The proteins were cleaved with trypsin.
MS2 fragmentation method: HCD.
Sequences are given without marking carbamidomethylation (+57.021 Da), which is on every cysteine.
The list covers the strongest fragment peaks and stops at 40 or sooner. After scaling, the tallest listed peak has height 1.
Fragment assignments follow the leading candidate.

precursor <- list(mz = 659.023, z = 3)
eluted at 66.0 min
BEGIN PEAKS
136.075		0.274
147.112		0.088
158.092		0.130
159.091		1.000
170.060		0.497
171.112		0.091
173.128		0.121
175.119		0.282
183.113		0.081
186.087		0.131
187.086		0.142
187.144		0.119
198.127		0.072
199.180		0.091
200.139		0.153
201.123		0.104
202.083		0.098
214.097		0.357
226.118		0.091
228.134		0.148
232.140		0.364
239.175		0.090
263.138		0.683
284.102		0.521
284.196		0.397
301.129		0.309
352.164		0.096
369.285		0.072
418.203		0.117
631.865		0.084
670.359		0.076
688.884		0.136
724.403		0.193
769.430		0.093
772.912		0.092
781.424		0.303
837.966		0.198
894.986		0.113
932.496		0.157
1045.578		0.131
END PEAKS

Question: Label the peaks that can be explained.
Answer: 136.075 = imm Y; 158.092 = y1-NH3; 159.091 = imm W; 173.128 = internal-SL-CO; 175.119 = y1; 183.113 = internal-SL-H2O; 186.087 = internal-NA; 200.139 = internal-NI-CO; 201.123 = internal-SL; 202.083 = internal-NS; 228.134 = internal-NI; 232.140 = y2; 263.138 = internal-YV; 284.102 = b2-NH3; 301.129 = b2; 418.203 = y4; 631.865 = y11++; 670.359 = y6-NH3; 688.884 = y12++; 724.403 = y13++; 769.430 = y7-NH3; 772.912 = y14-NH3++; 781.424 = y14++; 837.966 = y15++; 894.986 = y16++; 932.496 = y8-NH3; 1045.578 = y9-NH3

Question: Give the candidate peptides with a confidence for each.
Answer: WNINANSLLYVIRGEGR 0.99

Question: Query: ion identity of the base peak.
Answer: m/z 159.091 is due to imm W, that is, the immonium ion of tryptophan.

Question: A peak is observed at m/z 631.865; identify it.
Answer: Peak m/z 631.865 -> y11++: the last 11 residues (SLLYVIRGEGR), charge 2+.

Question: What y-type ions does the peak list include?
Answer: y1, y2, y4, y11, y12, y13, y14, y15 and y16.